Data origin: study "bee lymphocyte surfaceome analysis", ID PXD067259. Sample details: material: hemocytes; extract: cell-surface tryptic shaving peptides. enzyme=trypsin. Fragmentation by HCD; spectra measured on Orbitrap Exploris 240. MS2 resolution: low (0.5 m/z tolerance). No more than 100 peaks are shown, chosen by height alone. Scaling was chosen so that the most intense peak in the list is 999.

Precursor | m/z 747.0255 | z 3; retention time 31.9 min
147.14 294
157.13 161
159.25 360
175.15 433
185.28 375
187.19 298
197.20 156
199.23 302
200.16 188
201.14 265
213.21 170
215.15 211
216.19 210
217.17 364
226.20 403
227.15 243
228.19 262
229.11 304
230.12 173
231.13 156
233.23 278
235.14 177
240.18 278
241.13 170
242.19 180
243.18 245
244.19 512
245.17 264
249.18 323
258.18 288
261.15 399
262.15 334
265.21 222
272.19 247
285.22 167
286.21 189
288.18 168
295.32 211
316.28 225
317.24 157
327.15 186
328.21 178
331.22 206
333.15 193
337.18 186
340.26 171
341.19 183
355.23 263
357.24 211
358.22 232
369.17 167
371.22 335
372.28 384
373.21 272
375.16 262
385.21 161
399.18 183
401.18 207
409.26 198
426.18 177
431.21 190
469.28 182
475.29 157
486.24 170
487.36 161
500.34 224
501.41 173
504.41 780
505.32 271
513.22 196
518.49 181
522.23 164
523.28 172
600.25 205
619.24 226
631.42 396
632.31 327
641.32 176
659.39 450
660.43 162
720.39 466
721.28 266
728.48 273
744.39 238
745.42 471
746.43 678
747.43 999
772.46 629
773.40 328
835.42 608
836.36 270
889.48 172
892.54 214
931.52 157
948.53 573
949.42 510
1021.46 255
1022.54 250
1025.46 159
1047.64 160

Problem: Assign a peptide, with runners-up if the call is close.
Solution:
#1 DKENLQEQSQFFNLEQNK (0.99)

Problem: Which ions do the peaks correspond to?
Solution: 147.14 is y1 | 261.15 is y2 | 518.49 is y4 | 631.42 is y5 | 316.28 is y5²⁺ | 892.54 is y7 | 187.19 is b3²⁺ | 600.25 is b5 | 728.48 is b6 | 243.18 is y2-H2O | 371.22 is y3-H2O | 500.34 is y4-H2O | 469.28 is b4-H2O | 244.19 is b2 or b4²⁺